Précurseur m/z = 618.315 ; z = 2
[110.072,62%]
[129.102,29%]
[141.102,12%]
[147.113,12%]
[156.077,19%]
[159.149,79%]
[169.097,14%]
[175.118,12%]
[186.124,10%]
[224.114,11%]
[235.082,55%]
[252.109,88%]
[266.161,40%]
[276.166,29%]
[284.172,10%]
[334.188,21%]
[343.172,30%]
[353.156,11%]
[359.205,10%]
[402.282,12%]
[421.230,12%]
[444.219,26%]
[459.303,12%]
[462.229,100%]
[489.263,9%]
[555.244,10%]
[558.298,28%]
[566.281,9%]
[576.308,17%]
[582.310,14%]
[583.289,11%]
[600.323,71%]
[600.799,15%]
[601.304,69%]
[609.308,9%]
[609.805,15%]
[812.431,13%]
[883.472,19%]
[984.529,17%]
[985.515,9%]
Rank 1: NHTAHNQTK[+57.0215]K - 0.30; or NHTAH[+57.0215]NQTKK - 0.05
Localization is not certain.
Fragment annotation (best match):
[110.072,62%] <Imm-H>
[129.102,29%] <y1-H2O>
[141.102,12%] <?>
[147.113,12%] <y1>
[156.077,19%] <?>
[159.149,79%] <?>
[169.097,14%] <?>
[175.118,12%] <?>
[186.124,10%] <?>
[224.114,11%] <a2>
[235.082,55%] <b2-NH3>
[252.109,88%] <b2>
[266.161,40%] <?>
[276.166,29%] <?>
[284.172,10%] <?>
[334.188,21%] <?>
[343.172,30%] <?>
[353.156,11%] <b3>
[359.205,10%] <?>
[402.282,12%] <?>
[421.230,12%] <?>
[444.219,26%] <?>
[459.303,12%] <?>
[462.229,100%] <?>
[489.263,9%] <?>
[555.244,10%] <?>
[558.298,28%] <?>
[566.281,9%] <?>
[576.308,17%] <?>
[582.310,14%] <?>
[583.289,11%] <?>
[600.323,71%] <?>
[600.799,15%] <?>
[601.304,69%] <?>
[609.308,9%] <prec-H2O 2+>
[609.805,15%] <prec-NH3 2+>
[812.431,13%] <y6>
[883.472,19%] <y7>
[984.529,17%] <y8>
[985.515,9%] <?>

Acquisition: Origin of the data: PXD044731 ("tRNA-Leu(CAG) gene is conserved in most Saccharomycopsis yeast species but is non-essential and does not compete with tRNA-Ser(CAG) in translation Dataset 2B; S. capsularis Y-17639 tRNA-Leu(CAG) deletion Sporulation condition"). Taxonomy: Saccharomycopsis capsularis. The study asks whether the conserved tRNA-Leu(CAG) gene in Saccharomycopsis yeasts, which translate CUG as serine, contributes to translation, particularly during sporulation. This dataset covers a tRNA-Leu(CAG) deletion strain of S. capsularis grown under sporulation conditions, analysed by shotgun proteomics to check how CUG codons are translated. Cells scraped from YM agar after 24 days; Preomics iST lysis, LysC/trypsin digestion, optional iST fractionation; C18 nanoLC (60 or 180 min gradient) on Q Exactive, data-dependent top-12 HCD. Sample details: strain: NRRL Y-17639; genotype: tRNA-Leu(CAG) deletion; material: cells; treatment: sporulation condition; medium: YM agar; time: 24 days at 25 °C. Enzyme used for proteolysis: trypsin. Precursors were fragmented using HCD; instrument: Q Exactive.